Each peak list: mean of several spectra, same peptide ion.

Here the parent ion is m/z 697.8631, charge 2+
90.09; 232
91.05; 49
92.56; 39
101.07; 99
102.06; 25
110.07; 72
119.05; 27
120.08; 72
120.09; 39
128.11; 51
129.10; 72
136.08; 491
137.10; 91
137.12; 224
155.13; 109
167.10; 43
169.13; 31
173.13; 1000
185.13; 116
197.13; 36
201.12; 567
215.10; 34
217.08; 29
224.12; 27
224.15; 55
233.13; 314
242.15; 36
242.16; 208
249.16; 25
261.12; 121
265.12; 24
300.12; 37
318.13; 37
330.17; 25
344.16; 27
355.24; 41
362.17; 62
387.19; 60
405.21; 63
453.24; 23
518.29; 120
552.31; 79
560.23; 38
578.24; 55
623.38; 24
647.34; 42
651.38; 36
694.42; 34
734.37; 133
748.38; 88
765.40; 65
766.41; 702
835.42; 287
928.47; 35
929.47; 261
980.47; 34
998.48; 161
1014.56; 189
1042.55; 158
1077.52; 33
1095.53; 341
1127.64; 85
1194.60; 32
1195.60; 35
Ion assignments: 185.13: y1, 242.15: y2, 405.21: y3, 518.29: y4, 647.34: y5, 734.37: y6, 835.42: y7, 998.48: y8, 1095.53: y9, 1194.60: y10, 201.12: b2, 748.38: b7, 980.47: y8-H2O, 1077.52: y9-H2O, 173.13: a2, 169.13: int(VP-CO), 197.13: int(VP), 217.08: int(SE), 233.13: int(PY-CO), 261.12: int(PY), 265.12: int(YT), 300.12: int(TSE-H2O), 318.13: int(TSE), 330.17: int(SEI), 344.16: int(PYT-H2O), 362.17: int(PYT), 578.24: int(PYTSE), 102.06: E immonium, 136.08: Y immonium, 1195.60: y10 13C
Assignment: TVVPYTSEIYGR[+10.0083] - 0.99
PTMs: a heavy SILAC label on R12
Calculated monoisotopic mass: 1393.7117 Da
Explained intensity: 56%
Cleavages seen: 10 of 11
Order not shown by the fragments: T1-V2

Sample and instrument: The material is from Escherichia coli. Fragmentation was done with HCD.